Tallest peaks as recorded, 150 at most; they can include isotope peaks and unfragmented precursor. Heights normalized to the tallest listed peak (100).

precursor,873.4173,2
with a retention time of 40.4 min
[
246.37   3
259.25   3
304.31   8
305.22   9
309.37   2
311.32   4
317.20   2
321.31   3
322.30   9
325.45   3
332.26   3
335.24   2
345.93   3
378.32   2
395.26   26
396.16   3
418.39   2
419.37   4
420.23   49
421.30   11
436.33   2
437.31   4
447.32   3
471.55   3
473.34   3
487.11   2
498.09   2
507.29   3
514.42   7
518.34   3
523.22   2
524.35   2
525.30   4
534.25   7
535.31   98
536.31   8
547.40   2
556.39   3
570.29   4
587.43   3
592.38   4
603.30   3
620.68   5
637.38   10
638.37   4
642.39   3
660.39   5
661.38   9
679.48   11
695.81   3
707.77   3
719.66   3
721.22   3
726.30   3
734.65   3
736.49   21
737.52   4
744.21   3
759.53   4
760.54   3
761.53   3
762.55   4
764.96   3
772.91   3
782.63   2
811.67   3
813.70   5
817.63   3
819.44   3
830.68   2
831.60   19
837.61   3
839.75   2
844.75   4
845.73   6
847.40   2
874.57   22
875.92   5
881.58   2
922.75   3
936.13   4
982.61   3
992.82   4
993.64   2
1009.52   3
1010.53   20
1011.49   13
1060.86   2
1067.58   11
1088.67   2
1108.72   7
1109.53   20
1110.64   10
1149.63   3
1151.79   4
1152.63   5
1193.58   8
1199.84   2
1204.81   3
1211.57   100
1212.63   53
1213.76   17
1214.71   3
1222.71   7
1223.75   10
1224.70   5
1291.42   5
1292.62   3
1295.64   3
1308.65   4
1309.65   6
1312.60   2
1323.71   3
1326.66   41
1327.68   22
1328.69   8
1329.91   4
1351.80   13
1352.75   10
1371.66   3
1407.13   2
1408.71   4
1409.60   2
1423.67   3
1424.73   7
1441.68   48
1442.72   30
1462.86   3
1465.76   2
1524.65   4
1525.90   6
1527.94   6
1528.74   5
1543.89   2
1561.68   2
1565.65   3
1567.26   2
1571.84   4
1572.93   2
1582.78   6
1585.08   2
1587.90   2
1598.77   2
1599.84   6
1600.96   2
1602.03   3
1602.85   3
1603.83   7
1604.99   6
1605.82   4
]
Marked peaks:
| m/z | ion |
|---|---|
| 395.26 | y3 |
| 396.16 | y3+i |
| 420.23 | b1 |
| 421.30 | b1+i |
| 535.31 | b2 |
| 536.31 | b2+i |
| 592.38 | b3 |
| 637.38 | y5 |
| 638.37 | y5+i |
| 661.38 | b4-H2O |
| 679.48 | b4 |
| 736.49 | y6 |
| 737.52 | y6+i |
| 1010.53 | b6 |
| 1011.49 | b6+i |
| 1067.58 | y8 |
| 1109.53 | b7 |
| 1110.64 | b7+i |
| 1193.58 | y10-H2O |
| 1211.57 | y10 |
| 1212.63 | y10+i |
| 1222.71 | b8 |
| 1308.65 | y11-H2O |
| 1309.65 | y11-NH3 |
| 1326.66 | y11 |
| 1327.68 | y11+i |
| 1351.80 | b9 |
| 1352.75 | b9+i |
| 1408.71 | b10 |
| 1409.60 | b10+i |
| 1571.84 | b11 |
| 1572.93 | b11+i |
Sequence: (+304.21)-DDGSW(+15.99)EVIEGYR (moderate, 75%)
Neutral mass: 1744.820 Da

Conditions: The analysed material came from Rattus rattus. The digest was prepared with trypsin. The mass spectrometer used was LTQ Orbitrap Velos, with CID as the fragmentation method. The fragment scans are low resolution (about ±0.5 m/z).